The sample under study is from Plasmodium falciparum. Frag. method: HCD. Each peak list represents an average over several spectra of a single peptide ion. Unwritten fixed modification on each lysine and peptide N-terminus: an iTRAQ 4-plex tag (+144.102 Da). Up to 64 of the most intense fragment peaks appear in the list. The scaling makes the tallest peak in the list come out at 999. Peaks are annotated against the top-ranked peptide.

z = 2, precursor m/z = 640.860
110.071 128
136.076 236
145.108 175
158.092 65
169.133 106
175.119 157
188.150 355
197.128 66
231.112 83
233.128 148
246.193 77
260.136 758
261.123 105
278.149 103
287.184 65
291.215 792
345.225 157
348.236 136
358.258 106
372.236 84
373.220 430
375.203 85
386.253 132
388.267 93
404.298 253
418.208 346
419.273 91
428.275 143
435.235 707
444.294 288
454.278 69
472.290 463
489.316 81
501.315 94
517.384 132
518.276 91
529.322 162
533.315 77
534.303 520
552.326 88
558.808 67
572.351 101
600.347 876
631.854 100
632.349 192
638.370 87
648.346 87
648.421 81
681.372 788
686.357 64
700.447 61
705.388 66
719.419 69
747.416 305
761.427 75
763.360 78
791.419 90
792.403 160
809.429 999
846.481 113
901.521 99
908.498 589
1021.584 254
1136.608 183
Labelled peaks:
136.076	imm(Y)
145.108	cleaved tag
158.092	y1-NH3
169.133	int. VP-CO
175.119	y1
197.128	int. VP
233.128	int. PY-CO
260.136	b1
261.123	int. PY
345.225	a2
373.220	b2
375.203	int. VQF
418.208	y3-NH3
435.235	y3
444.294	a3
454.278	b3-H2O
472.290	b3
534.303	y4
572.351	a4
600.347	b4
631.854	precursor-H2O^2+
632.349	precursor-NH3^2+
681.372	y5
719.419	a5
747.416	b5
792.403	y6-NH3
809.429	y6
846.481	b6
908.498	y7
1021.584	y8
Best candidate: DIVQFVPYR
Certainty: 99%
Monoisotopic mass: 1279.7047 Da
Explained intensity: 68%
Order not shown by the fragments: P7-Y8